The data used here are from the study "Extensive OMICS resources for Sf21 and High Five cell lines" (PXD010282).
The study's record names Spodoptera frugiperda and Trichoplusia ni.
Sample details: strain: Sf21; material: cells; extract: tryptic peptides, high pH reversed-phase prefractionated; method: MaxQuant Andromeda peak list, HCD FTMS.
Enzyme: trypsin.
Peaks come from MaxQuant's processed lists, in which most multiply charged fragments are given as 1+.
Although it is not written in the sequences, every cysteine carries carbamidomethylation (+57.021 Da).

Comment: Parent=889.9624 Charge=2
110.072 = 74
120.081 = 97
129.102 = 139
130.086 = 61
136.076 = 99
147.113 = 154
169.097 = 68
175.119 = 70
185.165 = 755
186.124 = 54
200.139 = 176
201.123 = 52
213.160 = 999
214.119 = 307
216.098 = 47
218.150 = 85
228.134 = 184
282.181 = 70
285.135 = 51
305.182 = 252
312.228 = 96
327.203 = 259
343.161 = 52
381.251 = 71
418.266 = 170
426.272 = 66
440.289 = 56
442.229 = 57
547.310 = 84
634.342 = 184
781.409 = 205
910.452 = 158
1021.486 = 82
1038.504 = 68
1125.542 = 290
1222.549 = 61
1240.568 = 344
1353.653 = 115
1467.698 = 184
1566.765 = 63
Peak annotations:
| m/z | ion |
|---|---|
| 213.16 | b2 |
| 185.17 | a2 |
| 1240.57 | y11 |
| 214.12 | VN internal |
| 1125.54 | y10 |
| 327.20 | LVN internal |
| 305.18 | y3 |
| 781.41 | y7 |
| 634.34 | y6 |
| 1467.70 | y13 |
| 228.13 | NL internal |
| 200.14 | y2-H2O |
| 418.27 | y4 |
| 910.45 | y8 |
| 147.11 | y1 |
| 129.10 | y1-H2O |
| 1353.65 | y12 |
| 120.08 | Imm-F |
| 312.23 | b3 |
| 218.15 | y2 |
| 547.31 | y5 |
| 1021.49 | y9-NH3 |
| 1038.50 | y9 |
| 426.27 | b4 |
| 1566.77 | y14 |
| 1222.55 | y11-H2O |
| 130.09 | y1-NH3 |
| 442.23 | VNLD internal |
| 440.29 | LVNL internal |
| 186.12 | VN-CO internal |
| 343.16 | NLD internal |
| 201.12 | y2-NH3 |
| 216.10 | SQ internal |
Top hit: VLVNLDSQEFSELSAK
Confidence: 99%
Mods: none | Formula: C78H127N19O28 | Matched intensity: 92% | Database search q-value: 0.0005